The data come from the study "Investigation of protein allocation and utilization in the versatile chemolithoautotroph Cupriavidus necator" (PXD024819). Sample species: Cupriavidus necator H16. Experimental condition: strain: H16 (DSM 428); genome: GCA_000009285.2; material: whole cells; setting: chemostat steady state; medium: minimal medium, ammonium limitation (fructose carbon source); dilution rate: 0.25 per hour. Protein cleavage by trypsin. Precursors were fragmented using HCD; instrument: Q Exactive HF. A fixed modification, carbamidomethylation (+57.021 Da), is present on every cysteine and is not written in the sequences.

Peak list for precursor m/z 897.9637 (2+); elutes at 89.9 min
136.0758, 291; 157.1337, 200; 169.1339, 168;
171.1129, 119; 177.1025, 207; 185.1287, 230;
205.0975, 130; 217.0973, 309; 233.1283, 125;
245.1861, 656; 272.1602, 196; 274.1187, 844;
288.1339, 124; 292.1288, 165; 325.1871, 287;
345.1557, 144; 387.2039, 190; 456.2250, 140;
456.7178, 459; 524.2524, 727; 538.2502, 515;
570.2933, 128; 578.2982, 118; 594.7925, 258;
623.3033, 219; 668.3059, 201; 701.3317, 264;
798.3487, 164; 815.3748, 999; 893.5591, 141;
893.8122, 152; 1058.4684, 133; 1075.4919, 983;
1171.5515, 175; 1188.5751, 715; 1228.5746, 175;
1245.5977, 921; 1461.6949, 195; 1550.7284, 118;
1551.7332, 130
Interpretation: PFDPLMNPYLGFSALL, 40%; FPDPLMNPYLGFSALL, 35%
Assigned peaks, assuming the first: 136.08 [immonium Y], 157.13 [int AL-CO], 171.11 [int LG], 177.10 [int GF-CO], 185.13 [int AL], 205.10 [int GF], 245.19 [y2], 272.16 [int SAL], 274.12 [int GFS-H2O], 292.13 [int GFS], 456.23 [int PLMN], 570.29 [b5], 578.30 [int PYLGF], 701.33 [b6], 798.35 [b7-NH3], 815.37 [b7], 1058.47 [b9-NH3], 1075.49 [b9], 1171.55 [b10-NH3], 1188.58 [b10], 1228.57 [b11-NH3], 1245.60 [b11], 1461.69 [b13-H2O], 1550.73 [b14], 1551.73 [b14 isotope]